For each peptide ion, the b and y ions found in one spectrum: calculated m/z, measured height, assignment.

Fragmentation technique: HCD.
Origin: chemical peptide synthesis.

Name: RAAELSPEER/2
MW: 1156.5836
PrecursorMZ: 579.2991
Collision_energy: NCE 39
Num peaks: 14
175.1190 81 y1
299.1826 3 b3
304.1616 100 y2
428.2252 28 b4
530.2569 16 y4
541.3093 16 b5
617.2889 16 y5
628.3413 47 b6
730.3730 25 y6
854.4366 53 b8
859.4156 9 y7
930.4527 25 y8
983.4792 16 b9
1001.4898 38 y9

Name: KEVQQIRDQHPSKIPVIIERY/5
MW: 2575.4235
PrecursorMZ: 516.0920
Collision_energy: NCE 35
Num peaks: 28
182.0812 36 y1
243.1396 3 b4++
258.1448 2 b2
290.6581 7 y4++
338.1823 14 y2
347.2001 3 y5++
357.2133 3 b3
421.5582 3 b10+++
445.2607 4 y7++
467.2249 45 y3
482.9198 2 b12+++
499.2749 19 b8++
525.6181 10 b13+++
563.3042 23 b9++
580.3090 100 y4
595.6637 5 b15+++
628.6865 9 b16+++
631.8336 21 b10++
666.3812 2 b17+++
680.3600 1 b11++
693.3930 50 y5
723.8760 5 b12++
787.9235 6 b13++
792.4614 5 y6
844.4656 3 b14++
889.5142 7 y7
997.5425 2 b8
1125.6011 1 b9

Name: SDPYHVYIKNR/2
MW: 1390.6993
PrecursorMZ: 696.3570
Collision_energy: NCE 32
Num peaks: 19
175.1190 6 y1
203.0663 2 b2
289.1619 3 y2
300.1190 10 b3
417.2568 7 y3
463.1823 2 b4
465.2694 42 y7++
530.3409 9 y4
546.8011 9 y8++
595.3275 100 y9++
600.2413 11 b5
652.8409 4 y10++
693.4042 51 y5
699.3097 9 b6
792.4727 45 y6
862.3730 3 b7
929.5316 27 y7
975.4570 2 b8
1189.6477 4 y9

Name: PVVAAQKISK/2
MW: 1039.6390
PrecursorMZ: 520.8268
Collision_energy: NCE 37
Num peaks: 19
147.1128 8 y1
197.1284 100 b2
234.1448 19 y2
296.1969 22 b3
347.2289 10 y3
367.2340 8 b4
373.2320 5 y7++
422.7662 4 y8++
438.2711 5 b5
472.3004 2 y9++
475.3239 15 y4
566.3297 4 b6
603.3824 8 y5
674.4196 23 y6
694.4246 3 b7
745.4567 48 y7
807.5087 2 b8
844.5251 70 y8
943.5935 15 y9

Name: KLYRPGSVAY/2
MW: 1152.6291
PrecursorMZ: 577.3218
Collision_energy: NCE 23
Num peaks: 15
182.0812 23 y1
242.1863 7 b2
253.1183 22 y2
352.1867 1 y3
405.2496 2 b3
451.2664 25 b8++
486.7849 100 b9++
561.3508 12 b4
593.2930 12 y6
749.3940 5 y7
802.4570 2 b7
901.5254 19 b8
912.4574 39 y8
972.5625 16 b9
1025.5415 38 y9

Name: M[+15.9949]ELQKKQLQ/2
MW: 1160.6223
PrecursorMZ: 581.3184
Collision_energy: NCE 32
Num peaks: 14
147.0764 100 y1
260.1605 28 y2
277.0853 27 b2
390.1693 19 b3
443.2794 16 y7++
451.7419 6 b7++
508.2839 12 b8++
516.3140 12 y4
644.4090 19 y5
772.4676 16 y6
774.4178 10 b6
885.5516 17 y7
902.4764 16 b7
1015.5605 8 b8

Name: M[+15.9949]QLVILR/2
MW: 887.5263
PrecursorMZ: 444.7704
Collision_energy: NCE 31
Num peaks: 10
175.1190 27 y1
250.6814 3 y4++
276.1013 28 b2
288.2030 21 y2
389.1853 22 b3
401.2871 54 y3
488.2537 3 b4
500.3555 90 y4
613.4396 100 y5
741.4981 19 y6

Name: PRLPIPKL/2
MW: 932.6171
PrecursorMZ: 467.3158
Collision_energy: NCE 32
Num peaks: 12
132.1019 4 y1
232.6526 3 b4++
254.1611 7 b2
260.1969 6 y2
289.1947 3 b5++
337.7210 3 b6++
357.2496 19 y3
367.2452 6 b3
401.7685 1 b7++
464.2980 4 b4
577.3820 100 b5
802.5298 4 b7

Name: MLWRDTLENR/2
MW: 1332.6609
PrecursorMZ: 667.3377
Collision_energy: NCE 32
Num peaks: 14
175.1190 57 y1
245.1318 13 b2
289.1619 100 y2
418.2045 8 y3
452.2358 6 y7++
545.2755 7 y8++
587.3123 8 b4
632.3362 51 y5
702.3392 31 b5
747.3632 35 y6
803.3868 8 b6
916.4709 15 b7
1045.5135 66 b8
1159.5564 25 b9

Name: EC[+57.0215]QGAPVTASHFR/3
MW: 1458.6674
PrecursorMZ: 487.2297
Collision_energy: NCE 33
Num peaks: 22
175.1190 9 y1
230.1268 4 y3++
273.6428 7 y4++
290.0805 13 b2
309.1613 10 y5++
322.1874 12 y2
359.6852 21 y6++
409.2194 9 y7++
418.1391 2 b3
457.7458 100 y8++
459.2463 12 y3
475.1606 2 b4
493.2643 7 y9++
521.7751 8 y10++
546.1977 8 b5
546.2783 28 y4
617.3154 29 y5
718.3631 75 y6
817.4315 15 y7
914.4843 24 y8
985.5214 2 y9
1042.5428 2 y10

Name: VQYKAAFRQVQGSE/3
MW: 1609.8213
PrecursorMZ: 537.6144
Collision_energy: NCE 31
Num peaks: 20
148.0604 100 y1
228.1343 56 b2
235.0925 35 y2
292.1139 12 y3
391.1976 11 b3
420.1725 5 y4
482.7718 8 b8++
546.8011 22 b9++
590.3297 5 b5
596.3353 30 b10++
610.8228 8 y11++
660.3646 32 b11++
661.3668 11 b6
688.8753 35 b12++
692.3544 13 y12++
732.3913 23 b13++
756.3837 12 y13++
964.5363 9 b8
1092.5948 12 b9
1191.6633 2 b10